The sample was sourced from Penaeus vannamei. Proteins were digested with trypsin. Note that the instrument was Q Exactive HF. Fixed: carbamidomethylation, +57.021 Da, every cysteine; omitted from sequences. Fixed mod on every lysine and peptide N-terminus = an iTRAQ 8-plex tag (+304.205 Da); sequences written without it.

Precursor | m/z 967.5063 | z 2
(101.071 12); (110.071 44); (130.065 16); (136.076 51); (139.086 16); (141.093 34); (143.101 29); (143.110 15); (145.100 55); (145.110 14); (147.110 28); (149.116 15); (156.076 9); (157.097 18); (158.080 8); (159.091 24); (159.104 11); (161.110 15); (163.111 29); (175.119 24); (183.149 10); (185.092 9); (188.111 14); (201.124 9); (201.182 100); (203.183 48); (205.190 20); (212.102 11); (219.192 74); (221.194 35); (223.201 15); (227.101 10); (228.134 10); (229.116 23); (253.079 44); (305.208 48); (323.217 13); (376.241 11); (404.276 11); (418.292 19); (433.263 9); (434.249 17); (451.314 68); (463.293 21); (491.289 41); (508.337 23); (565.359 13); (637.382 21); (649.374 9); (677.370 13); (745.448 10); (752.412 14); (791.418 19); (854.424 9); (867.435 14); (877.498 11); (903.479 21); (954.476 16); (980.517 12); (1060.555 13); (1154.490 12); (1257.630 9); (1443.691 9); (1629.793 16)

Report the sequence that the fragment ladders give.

The precursor m/z of 967.5063 at charge 2+ translates to a neutral mass of 1932.998 Da.

y fragments, read from the C-terminus, starting with one water and one proton (19.018):
y1 451.314: +432.296 = K(+304.21)
y2 508.337: +57.023 = G
y3 637.382: +129.045 = E
y4 752.412: +115.030 = D
y5 867.435: +115.023 = D
y6 980.517: +113.082 = L/I
y8 1257.630: +277.113 = a gap (could be N + Y, in either order)
y9 1443.691: +186.061 = W
Going from the last y ion to the whole peptide (MH+): 490.31 = W with the terminal +304.21

From a start of one proton (1.007), the b ions read from the N-terminal end:
b1 491.289: +490.282 = W with the terminal +304.21
b2 677.370: +186.081 = W
b3 791.418: +114.048 = N
b4 954.476: +163.058 = Y

Sequence matched: WWNYIDDEGK (theoretical mass 1932.983 Da). The steps do not tell L from I, so the letters chosen there are not shown by the ladders.

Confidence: high, 90%
Explained peaks: 451.314 (y1), 136.076 (immonium Y), 491.289 (b1), 159.091 (immonium W), 508.337 (y2), 463.293 (a1), 637.382 (y3), 791.418 (b3), 954.476 (b4), 752.412 (y4), 867.435 (y5), 677.370 (b2), 980.517 (y6), 1443.691 (y9), 649.374 (a2), 1257.630 (y8)